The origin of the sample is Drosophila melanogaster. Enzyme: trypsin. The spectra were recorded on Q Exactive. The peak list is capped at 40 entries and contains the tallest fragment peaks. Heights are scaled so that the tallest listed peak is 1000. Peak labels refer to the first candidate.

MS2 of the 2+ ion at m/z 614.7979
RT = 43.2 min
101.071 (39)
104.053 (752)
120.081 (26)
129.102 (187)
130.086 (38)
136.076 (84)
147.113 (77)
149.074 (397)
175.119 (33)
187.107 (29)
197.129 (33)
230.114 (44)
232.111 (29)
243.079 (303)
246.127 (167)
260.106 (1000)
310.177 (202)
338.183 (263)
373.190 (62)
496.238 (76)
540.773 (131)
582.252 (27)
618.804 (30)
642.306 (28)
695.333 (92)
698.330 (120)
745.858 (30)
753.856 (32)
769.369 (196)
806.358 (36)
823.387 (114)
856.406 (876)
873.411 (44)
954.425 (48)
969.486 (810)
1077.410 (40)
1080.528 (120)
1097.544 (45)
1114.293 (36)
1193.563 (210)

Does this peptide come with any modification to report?
Negative.

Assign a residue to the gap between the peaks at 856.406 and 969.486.
Taking the difference yields 113.080, in agreement with leucine or isoleucine (L/I), residue mass 113.084.

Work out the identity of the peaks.
147.113	y(1) +K
310.177	y(2) +Y
496.238	y(4) +GE
698.330	y(6) +TT
769.369	y(7) +A
856.406	y(8) +S
969.486	y(9) +I
1097.544	y(10) +Q
260.106	b(2) +MQ
373.190	b(3) +I
129.102	y(1)-H2O
130.086	y(1)-NH3
1080.528	y(10)-NH3
243.079	b(2)-NH3
232.111	a(2)
101.071	immonium Q
104.053	immonium M
136.076	immonium Y

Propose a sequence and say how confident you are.
MQISATTGEYK
Confidence: very high
Other contenders: none in contention

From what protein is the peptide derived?
Mitochondrial 2-oxoglutarate/malate carrier protein (Dmel\CG7514, Q9VZ94), residues 40 to 50.

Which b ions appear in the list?
b2 and b3.